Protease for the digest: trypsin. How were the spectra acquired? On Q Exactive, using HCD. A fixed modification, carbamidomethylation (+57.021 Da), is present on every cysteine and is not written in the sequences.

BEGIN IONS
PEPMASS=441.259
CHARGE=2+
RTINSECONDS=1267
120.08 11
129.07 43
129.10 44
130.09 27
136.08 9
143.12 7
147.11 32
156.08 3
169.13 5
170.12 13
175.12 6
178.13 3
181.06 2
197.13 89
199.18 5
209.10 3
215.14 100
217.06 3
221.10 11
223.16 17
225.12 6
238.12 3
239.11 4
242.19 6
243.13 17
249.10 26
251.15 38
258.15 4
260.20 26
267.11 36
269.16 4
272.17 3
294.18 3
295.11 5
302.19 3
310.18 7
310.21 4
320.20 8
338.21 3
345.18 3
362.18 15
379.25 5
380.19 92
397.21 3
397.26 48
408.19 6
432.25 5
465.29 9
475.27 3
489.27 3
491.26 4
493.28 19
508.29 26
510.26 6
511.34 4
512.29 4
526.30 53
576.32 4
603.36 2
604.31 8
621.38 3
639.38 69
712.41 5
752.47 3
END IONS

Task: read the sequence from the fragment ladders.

The precursor, m/z 441.259 with charge state 2+, has neutral mass 880.503 Da.

y ladder from the C-terminus, baseline water + proton = 19.018:
y1 147.11: +128.09 = K
y2 260.20: +113.09 = L/I
y3 397.26: +137.06 = H
y4 526.30: +129.04 = E
y5 639.38: +113.08 = L/I
y6 752.47: +113.09 = L/I
Delta (MH+ - last y): 129.04 = E

The peptide matched here is EIIEHLK; its mass is calculated as 880.502 Da. Caveat: nothing in these steps tells L from I.

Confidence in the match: 0.99
What each peak is: 129.10 = y1-H2O+, 130.09 = y1-NH3+, 147.11 = y1+, 215.14 = a2+, 223.16 = int(HL-CO), 225.12 = b2-H2O+, 239.11 = int(EH-CO), 242.19 = y2-H2O+, 243.13 = b2+, 249.10 = int(EH-H2O), 251.15 = int(HL), 260.20 = y2+, 267.11 = int(EH), 320.20 = y5++, 338.21 = b3-H2O+, 362.18 = int(IEH-H2O), 379.25 = y3-H2O+, 380.19 = int(IEH), 397.26 = y3+, 432.25 = precursor-H2O++, 493.28 = int(IIEH), 508.29 = y4-H2O+, 526.30 = y4+, 604.31 = b5-H2O+, 621.38 = y5-H2O+, 639.38 = y5+, 752.47 = y6+